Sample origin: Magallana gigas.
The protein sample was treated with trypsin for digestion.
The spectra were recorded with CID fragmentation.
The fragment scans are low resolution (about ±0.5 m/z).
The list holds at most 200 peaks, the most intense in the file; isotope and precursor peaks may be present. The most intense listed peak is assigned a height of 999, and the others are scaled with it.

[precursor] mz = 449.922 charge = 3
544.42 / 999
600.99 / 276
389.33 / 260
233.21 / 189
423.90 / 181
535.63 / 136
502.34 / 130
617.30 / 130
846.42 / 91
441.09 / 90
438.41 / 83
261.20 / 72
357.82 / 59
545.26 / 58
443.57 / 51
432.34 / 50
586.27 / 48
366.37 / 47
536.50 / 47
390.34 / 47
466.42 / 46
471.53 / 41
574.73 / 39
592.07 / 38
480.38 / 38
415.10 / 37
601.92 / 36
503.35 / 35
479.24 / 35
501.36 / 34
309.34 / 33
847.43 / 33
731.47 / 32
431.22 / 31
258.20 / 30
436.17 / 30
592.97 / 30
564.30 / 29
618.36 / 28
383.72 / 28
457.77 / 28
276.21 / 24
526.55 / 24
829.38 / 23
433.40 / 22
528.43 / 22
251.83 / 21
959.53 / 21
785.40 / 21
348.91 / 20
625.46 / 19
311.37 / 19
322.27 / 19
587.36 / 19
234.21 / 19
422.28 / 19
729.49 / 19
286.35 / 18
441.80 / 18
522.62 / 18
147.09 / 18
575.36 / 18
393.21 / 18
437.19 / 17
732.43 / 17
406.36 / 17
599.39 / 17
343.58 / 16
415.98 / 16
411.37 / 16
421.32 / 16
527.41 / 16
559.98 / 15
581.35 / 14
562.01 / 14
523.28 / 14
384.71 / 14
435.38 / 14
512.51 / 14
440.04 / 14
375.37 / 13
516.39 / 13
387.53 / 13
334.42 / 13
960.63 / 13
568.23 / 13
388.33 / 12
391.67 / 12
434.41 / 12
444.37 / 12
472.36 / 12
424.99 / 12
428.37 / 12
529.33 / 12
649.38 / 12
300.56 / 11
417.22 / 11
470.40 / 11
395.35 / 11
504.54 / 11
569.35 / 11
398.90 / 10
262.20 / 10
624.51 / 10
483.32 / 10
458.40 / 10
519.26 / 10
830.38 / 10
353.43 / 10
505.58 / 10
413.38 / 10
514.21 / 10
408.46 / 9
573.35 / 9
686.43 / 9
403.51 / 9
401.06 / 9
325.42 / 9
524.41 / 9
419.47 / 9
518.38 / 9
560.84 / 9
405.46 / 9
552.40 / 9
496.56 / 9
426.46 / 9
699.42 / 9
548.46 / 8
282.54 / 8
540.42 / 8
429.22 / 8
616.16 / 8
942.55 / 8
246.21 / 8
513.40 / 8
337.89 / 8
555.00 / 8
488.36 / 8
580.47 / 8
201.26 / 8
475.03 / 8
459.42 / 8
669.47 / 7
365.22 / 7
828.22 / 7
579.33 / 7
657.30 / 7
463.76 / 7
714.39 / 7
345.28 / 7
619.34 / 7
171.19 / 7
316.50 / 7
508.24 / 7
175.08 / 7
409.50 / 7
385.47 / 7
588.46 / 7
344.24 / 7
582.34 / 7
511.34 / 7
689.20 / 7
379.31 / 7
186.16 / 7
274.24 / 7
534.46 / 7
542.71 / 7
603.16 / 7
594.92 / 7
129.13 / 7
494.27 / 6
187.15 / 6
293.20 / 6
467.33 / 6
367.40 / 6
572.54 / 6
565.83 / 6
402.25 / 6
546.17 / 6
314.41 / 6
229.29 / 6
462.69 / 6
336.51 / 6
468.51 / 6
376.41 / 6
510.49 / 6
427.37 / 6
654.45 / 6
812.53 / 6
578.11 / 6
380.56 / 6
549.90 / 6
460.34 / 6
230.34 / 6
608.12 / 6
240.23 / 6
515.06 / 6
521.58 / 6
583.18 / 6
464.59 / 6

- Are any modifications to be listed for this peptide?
  No reportable modification.

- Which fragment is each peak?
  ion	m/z
y2 +EK	276.21
y9^2+	544.42
y10^2+ +I	600.99
b2 +FI	261.20
y2-18	258.20
a2	233.21
y3 or b3	389.33
y7^2+ or b7^2+	423.90
y4 or b4	502.34
y9-18^2+ or y9-17^2+	535.63
y5 or b5	617.30
y7 or b7	846.42

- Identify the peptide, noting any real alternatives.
  1. FIKLDNDLLEK - firm

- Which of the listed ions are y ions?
  y2, y9 and y10.

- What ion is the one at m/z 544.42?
  Ion: y9^2+. m/z: 544.42. Corresponds to the last 9 residues (KLDNDLLEK), charge 2+.

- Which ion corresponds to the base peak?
  For m/z 544.42, the assignment is y9^2+: the last 9 residues (KLDNDLLEK), charge 2+.

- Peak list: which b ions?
  b2.